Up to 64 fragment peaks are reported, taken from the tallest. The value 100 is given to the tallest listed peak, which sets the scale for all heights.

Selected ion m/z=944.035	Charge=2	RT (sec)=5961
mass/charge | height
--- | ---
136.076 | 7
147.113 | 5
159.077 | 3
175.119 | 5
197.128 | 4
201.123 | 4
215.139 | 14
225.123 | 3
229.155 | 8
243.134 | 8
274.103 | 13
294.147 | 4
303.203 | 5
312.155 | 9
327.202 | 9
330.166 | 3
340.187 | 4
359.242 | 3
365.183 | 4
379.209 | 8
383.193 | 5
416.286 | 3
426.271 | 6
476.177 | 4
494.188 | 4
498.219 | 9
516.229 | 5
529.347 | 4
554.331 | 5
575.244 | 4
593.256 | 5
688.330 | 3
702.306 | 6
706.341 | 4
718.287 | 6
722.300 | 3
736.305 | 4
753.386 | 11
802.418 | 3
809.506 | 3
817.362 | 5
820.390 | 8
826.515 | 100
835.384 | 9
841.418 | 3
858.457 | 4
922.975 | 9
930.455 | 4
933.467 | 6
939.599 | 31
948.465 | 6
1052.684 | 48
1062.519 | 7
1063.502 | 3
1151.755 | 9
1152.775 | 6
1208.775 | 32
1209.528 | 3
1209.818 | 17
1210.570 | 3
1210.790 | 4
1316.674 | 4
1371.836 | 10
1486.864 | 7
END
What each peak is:
y1	175.119
y3	359.242
y5	529.347
y8	826.515
y9	939.599
y10	1052.684
y11	1151.755
y12	1208.775
y13	1371.836
y14	1486.864
b2	243.134
b3	330.166
b5	516.229
b8	835.384
b9	948.465
b2-H2O	225.123
b3-H2O	312.155
b4-H2O	383.193
b5-H2O	498.219
b9-H2O	930.455
a2	215.139
internal SA	159.077
internal IS	201.123
internal SAD	274.103
imm Y	136.076
Leading candidate: EISADYGVLIPSLGIALR [firm]
PTMs: none
Cleavages seen: 12 of 17

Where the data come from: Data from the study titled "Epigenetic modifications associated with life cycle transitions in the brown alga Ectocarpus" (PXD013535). Sample origin: Ectocarpus siliculosus. Sample details: strain: Ec32; material: histones from isolated nuclei; extract: acid-extracted histones, SDS-PAGE gel band, protease digest. Digestion: trypsin. Which instrument and fragmentation? Q Exactive HF-X and HCD.